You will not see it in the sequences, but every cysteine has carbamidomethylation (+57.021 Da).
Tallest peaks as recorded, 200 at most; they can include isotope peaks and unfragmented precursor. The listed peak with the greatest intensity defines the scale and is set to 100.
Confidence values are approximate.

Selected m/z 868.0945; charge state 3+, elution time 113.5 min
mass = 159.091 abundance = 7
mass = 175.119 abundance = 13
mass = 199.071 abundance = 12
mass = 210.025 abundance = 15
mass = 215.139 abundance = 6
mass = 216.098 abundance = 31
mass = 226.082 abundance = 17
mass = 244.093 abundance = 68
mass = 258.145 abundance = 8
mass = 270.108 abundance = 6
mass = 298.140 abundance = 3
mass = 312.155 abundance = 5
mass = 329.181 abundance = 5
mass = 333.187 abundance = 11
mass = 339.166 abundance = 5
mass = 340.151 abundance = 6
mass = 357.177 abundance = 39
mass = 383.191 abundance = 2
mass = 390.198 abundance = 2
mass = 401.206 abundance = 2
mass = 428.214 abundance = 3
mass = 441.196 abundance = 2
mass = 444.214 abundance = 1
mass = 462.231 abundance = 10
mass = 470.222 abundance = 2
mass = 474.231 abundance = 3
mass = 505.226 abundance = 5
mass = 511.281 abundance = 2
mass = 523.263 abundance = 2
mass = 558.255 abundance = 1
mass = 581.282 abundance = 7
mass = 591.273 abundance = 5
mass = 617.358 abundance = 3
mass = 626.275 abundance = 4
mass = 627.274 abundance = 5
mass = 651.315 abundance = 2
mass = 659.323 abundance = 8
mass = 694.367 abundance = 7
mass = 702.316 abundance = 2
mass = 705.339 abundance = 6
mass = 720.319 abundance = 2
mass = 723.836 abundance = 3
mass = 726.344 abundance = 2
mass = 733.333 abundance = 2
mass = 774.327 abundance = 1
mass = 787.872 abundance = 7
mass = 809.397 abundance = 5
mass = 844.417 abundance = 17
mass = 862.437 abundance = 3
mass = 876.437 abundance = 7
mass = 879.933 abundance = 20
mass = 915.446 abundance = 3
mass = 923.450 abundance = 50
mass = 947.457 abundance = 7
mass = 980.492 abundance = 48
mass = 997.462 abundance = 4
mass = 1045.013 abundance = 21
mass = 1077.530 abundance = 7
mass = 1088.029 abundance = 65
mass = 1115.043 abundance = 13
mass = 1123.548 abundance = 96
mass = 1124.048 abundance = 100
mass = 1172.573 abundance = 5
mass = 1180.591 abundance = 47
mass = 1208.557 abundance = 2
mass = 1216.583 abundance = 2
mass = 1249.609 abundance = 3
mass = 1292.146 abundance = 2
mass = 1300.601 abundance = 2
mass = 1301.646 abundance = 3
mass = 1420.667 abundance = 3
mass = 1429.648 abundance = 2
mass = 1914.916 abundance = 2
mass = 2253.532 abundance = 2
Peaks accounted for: 175.119 y1; 333.187 y3; 462.231 y4; 591.273 y5; 720.319 y6; 947.457 y8; 474.231 y8++; 659.323 y11++; 787.872 y13++; 879.933 y15++; 923.450 y16++; 1088.029 y19++; 1123.548 y20++; 244.093 b2; 357.177 b3; 428.214 b4; 915.446 b9; 1300.601 y11-NH3; 1429.648 y12-NH3; 1115.043 y20-NH3++; 226.082 b2-H2O; 339.166 b3-H2O; 340.151 b3-NH3; 626.275 b6-H2O; 216.098 a2; 329.181 a3; 401.206 internal EIAS; 1124.048 y20++ iso1
Likeliest peptide: NEIASEISALQEQLEAREEESAR (0.99)
Chemical formula: C106H176N32O44
Calculated monoisotopic mass: 2601.2518 Da
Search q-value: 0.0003
From protein: Leucine-rich repeat-containing protein DDB_G0290503 isoform X1 (LOC106569441, A0ABM3CUI0)
Species: Salmo salar
Precursor neutral mass: 2601.262 Da
Residues the ladder does not order: N1-E2, S5-I7, Q11-E12, Q13-E15, A16-R17, S21-A22

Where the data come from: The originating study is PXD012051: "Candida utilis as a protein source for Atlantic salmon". Sample source (organism): Salmo salar. Experimental condition: material: blood plasma. Digested with trypsin. Acquired on Q Exactive.